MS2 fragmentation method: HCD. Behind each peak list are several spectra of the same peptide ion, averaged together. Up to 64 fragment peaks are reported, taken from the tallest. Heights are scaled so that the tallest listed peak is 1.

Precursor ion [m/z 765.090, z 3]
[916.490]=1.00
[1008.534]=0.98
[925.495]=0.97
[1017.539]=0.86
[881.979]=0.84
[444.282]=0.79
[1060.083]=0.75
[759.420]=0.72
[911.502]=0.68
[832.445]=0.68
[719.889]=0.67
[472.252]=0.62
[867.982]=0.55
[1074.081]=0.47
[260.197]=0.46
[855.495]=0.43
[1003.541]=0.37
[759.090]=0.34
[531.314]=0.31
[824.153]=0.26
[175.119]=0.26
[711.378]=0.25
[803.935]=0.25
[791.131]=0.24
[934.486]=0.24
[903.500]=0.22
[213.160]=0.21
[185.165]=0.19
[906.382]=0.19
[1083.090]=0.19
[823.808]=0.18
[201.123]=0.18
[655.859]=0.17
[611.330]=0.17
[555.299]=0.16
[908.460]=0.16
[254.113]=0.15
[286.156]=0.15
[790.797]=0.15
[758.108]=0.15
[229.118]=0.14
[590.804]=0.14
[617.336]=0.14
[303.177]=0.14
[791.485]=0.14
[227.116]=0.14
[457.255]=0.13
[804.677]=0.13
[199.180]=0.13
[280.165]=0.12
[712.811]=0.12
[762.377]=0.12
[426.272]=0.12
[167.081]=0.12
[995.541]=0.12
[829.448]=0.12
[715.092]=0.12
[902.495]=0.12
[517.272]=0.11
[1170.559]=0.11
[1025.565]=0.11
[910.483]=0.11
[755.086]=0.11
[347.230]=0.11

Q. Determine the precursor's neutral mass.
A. Computed: 2292.248 Da. Method: (m/z − 1.00728) × 3.

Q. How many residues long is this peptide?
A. 20 residues in total.

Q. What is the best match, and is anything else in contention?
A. SRLDVWRHFLQPAGVSPSLK
Probability: 99%

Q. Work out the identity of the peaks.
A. 260.197: y_2 | 347.230: y_3 | 444.282: y_4 | 531.314: y_5 | 855.495: y_9 | 911.502: y_16^2 | 1025.565: y_18^2 | 472.252: b_4 | 457.255: b_7^2 | 655.859: b_10^2 | 719.889: b_11^2 | 803.935: b_13^2 | 832.445: b_14^2 | 881.979: b_15^2 | 925.495: b_16^2 | 1017.539: b_18^2 | 1074.081: b_19^2 | 426.272: y_4-H2O | 227.116: b_2-NH3 | 517.272: b_8-NH3^2 | 590.804: b_9-NH3^2 | 711.378: b_11-NH3^2 | 916.490: b_16-H2O^2 | 1008.534: b_18-H2O^2 | 759.090: parent-H2O^3 | 759.420: parent-NH3^3 | 201.123: int SL | 229.118: int LD | 286.156: int VW

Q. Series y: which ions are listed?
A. y2, y3, y4, y5, y9, y16 and y18.

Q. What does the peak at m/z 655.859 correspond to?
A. Identity of m/z 655.859: b_10^2 - the first 10 residues (SRLDVWRHFL), charge 2+.

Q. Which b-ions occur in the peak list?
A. b4, b7, b10, b11, b13, b14, b15, b16, b18 and b19.